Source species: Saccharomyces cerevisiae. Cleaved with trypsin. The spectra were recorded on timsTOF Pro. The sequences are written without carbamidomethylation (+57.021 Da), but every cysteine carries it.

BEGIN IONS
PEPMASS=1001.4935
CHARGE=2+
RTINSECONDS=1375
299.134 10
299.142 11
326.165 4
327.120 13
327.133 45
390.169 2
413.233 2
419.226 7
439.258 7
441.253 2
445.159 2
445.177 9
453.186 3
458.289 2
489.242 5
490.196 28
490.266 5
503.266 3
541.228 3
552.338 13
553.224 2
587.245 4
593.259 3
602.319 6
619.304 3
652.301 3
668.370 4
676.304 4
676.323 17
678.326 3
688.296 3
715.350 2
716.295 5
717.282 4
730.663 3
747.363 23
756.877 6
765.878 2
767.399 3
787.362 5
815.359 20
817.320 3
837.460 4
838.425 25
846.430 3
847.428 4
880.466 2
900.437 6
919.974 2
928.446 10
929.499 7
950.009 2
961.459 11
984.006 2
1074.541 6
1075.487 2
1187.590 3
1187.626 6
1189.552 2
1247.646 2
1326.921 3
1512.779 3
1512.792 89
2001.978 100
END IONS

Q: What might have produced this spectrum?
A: YYYPEVILDVAGEASNAK, firm, 99%

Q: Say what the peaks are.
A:
299.142 a2
327.133 b2
390.169 internal YPE
419.226 y4
439.258 internal PEVI
490.196 b3
490.266 y5
552.338 internal PEVIL
587.245 b4
619.304 y6
676.323 y7
688.296 a5
716.295 b5
747.363 y8
787.362 a6
815.359 b6
838.425 y16²⁺
846.430 y9
928.446 b7
961.459 y10
1074.541 y11
1187.626 y12
1512.792 y15
2001.978 prec

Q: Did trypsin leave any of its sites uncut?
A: No missed sites.

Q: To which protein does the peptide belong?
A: Mannosyl-oligosaccharide glucosidase (CWH41, P53008), residues 761 to 778.